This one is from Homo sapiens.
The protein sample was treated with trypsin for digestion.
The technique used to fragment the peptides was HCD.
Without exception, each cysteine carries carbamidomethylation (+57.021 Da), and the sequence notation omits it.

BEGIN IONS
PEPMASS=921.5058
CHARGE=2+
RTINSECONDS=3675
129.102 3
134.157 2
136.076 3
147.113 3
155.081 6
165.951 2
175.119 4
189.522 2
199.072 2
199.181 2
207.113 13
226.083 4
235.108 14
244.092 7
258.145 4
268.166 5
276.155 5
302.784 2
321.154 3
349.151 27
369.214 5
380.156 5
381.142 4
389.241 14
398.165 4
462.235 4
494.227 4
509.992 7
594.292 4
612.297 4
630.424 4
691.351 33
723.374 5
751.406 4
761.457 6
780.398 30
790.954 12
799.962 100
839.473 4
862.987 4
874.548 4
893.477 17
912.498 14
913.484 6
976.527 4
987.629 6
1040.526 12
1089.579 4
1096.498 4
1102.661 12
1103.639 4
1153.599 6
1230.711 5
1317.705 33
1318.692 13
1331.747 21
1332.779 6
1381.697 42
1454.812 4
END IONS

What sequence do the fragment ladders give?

Since the precursor at m/z 921.5058 has charge 2+, its neutral mass is 1840.997 Da.

y ladder from the C-terminus, baseline water + proton = 19.018:
y1 147.113: +128.095 = K
y2 276.155: +129.042 = E
y3 389.241: +113.086 = L/I
y5 630.424: +241.183 = perhaps K + L/I (order unknown)
y6 761.457: +131.033 = M
y7 874.548: +113.091 = L/I
y8 987.629: +113.081 = L/I
y9 1102.661: +115.032 = D
y10 1230.711: +128.050 = Q
y11 1331.747: +101.036 = T
From the end of the y ladder to the whole peptide (MH+): 510.26 = an unresolved gap

b series read N-terminus first; origin at a proton (1.007):
b2 244.092: +243.085 = perhaps D + Q, or E + N, or G + W (order unknown)
b4 398.165: +154.073 = perhaps G + P (order unknown)
b6 612.297: +214.132 = perhaps L/I + T (order unknown)

From b 398.165, y 1331.747 and the neutral mass: 113.10 = L/I

Reading, N- to C-terminus: <243.085><154.073>LTQDLLM<241.183>LEK (unresolved stretches are given as masses). L stands for leucine or isoleucine, which have the same mass.

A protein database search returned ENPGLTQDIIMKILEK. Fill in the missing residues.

- EN: calculated 243.086, observed 243.085
- PG: calculated 154.074, observed 154.073
- KI: calculated 241.179, observed 241.183
Its calculated mass is 1840.997 Da, and the precursor gives 1840.997.

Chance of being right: 99%
Fragment ions:
129.102	y1-H2O
147.113	y1
155.081	int. PG
226.083	b2-H2O
244.092	b2
258.145	y2-H2O
268.166	int. PGL
276.155	y2
369.214	int. PGLT
380.156	b4-H2O
381.142	b4-NH3
389.241	y3
398.165	b4
494.227	b5-NH3
594.292	b6-H2O
612.297	b6
630.424	y5
761.457	y6
790.954	y14-H2O²⁺
799.962	y14²⁺
874.548	y7
912.498	p-H2O²⁺
987.629	y8
1102.661	y9
1230.711	y10
1331.747	y11
Probably mixed in: SFNLPM[Oxidation]LMLGGGGYTIR, 2+, precursor 921.97. Ions: y1 175.119, b2 235.108, b3 349.151, b4 462.235, y7 723.374, y8 780.398, y9 893.477, y13 1381.697